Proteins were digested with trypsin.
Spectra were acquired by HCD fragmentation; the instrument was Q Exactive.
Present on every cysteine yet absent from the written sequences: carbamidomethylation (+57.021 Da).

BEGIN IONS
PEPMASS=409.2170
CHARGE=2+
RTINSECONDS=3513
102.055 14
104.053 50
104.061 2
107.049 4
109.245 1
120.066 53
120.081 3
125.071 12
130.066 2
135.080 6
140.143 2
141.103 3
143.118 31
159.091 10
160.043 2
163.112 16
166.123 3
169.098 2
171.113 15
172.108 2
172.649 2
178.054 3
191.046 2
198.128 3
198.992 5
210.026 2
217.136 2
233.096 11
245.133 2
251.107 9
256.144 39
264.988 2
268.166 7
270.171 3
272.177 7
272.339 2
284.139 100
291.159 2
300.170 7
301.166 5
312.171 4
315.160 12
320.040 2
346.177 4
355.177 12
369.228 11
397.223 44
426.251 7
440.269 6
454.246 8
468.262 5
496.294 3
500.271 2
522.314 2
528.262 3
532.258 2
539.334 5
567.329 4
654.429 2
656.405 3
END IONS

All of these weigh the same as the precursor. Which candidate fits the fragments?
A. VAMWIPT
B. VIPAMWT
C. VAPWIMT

C
Matched b and y fragment ions: 2 for A, 1 for B and 6 for C.

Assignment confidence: probable
Fragment ions:
y1-H2O: 102.055
imm(M): 104.053
y1: 120.066
a2: 143.118
imm(W): 159.091
b2: 171.113
y2-H2O: 233.096
y2: 251.107
b3: 268.166
y3-H2O: 346.177
internal-APW: 355.177
internal-PWI: 397.223
a4: 426.251
b4: 454.246
internal-APWI: 468.262
internal-PWIM: 528.262
y4-H2O: 532.258
a5: 539.334
b5: 567.329